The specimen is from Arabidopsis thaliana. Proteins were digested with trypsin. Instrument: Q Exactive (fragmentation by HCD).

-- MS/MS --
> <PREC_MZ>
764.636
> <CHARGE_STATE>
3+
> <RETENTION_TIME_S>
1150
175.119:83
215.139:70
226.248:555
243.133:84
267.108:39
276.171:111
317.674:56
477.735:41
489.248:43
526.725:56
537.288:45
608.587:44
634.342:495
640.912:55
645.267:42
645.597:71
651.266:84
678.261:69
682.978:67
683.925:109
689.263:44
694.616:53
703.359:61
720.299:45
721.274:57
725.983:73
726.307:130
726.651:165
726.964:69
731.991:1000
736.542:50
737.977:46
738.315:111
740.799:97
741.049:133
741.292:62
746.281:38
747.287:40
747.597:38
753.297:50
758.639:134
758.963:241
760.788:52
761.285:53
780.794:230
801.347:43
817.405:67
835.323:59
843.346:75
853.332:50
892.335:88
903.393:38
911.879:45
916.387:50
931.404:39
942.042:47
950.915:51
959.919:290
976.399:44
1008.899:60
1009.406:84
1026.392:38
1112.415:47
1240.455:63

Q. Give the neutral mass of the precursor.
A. Taking the proton mass 1.00728 off the m/z and then multiplying by 3 gives 2290.886 Da.

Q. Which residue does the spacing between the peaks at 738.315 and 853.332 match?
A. Between the peaks lies a gap of 115.017, matching aspartate (D), for which the residue mass is 115.027.

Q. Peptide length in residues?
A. Its length is 18 residues.

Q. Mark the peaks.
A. 175.12: y1, 215.14: a2, 243.13: b2, 267.11: int(EH), 317.67: y5(2+), 477.74: y8-H3PO4(2+), 526.73: y8(2+), 537.29: y4, 634.34: y5, 640.91: y15(3+), 683.93: y16(3+), 689.26: b11(2+), 703.36: y6-H3PO4, 720.30: y11(2+), 721.27: b6-NH3, 738.32: b6, 746.28: b12(2+), 758.64: precursor-H2O(3+), 758.96: precursor-NH3(3+), 780.79: b13-H3PO4(2+), 801.35: y6, 817.41: y7-H3PO4, 835.32: y13(2+), 843.35: y14-H3PO4(2+), 853.33: b7, 892.34: y14(2+), 911.88: y15-H3PO4(2+), 976.40: y16-H3PO4(2+), 1240.46: b10

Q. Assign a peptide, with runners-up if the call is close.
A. LEEHNDDEEEHNS[Phospho]PPHQR 99%